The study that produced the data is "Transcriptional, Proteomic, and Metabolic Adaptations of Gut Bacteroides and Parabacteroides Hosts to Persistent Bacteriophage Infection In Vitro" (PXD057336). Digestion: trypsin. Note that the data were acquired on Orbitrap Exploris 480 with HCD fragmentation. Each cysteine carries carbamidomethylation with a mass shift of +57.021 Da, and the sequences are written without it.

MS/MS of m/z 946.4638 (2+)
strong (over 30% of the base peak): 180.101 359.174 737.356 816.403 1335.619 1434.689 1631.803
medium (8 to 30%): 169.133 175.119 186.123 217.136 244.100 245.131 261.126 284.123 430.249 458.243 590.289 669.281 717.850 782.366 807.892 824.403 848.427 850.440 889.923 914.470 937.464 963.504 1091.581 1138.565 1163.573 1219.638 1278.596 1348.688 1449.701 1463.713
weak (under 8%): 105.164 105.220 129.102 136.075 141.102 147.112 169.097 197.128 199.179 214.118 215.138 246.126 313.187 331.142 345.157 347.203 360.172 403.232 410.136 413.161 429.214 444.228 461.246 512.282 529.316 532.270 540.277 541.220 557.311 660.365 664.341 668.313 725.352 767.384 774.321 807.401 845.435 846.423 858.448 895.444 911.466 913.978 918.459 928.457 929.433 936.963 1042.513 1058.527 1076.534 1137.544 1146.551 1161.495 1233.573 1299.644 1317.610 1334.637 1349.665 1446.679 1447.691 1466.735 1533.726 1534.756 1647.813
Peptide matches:
  LMNVVGDSIDGMKELDR, firm
PTMs: none | Elemental formula: C78H134N22O28S2 | Mass error: -2.6 ppm | Intensity explained: 36% | Bonds covered: 13 of 16 | Organism: Bacteroides intestinalis | Order taken from the database: I9-D10, G11-M12, L15-D16
Matched peaks: y1 (175.119) | int(NV-CO) (186.123) | int(NV) (214.118) | a2 (217.136) | b2 (245.131) | int(NVV) (313.187) | int(MNV) (345.157) | b3 (359.174) | y3 (403.232) | a4 (430.249) | int(MNVV) (444.228) | b4 (458.243) | a5 (529.316) | y4 (532.270) | b5 (557.311) | y5 (660.365) | y12²⁺ (668.313) | y13²⁺ (717.850) | y14²⁺ (767.384) | y15²⁺ (824.403) | y7 (848.427) | y16²⁺ (889.923) | b9-H2O (911.466) | prec-H2O²⁺ (937.464) | y9-H2O (1058.527) | y9 (1076.534) | y10-NH3 (1146.551) | y10 (1163.573) | y11 (1278.596) | y12-H2O (1317.610) | y12 (1335.619) | y13 (1434.689) | y15 (1647.813)
Another precursor seems to contribute: LM(+15.99)PADEQQLLFENTAR, 2+, precursor 946.46. Ions: b2 (261.126) | y3 (347.203) | b4 (429.214) | y4 (461.246) | y5 (590.289) | y6 (737.356) | y7 (850.440) | y9 (1091.581) | y10 (1219.638) | y11 (1348.688) | y12 (1463.713) | y13 (1534.756) | y14 (1631.803)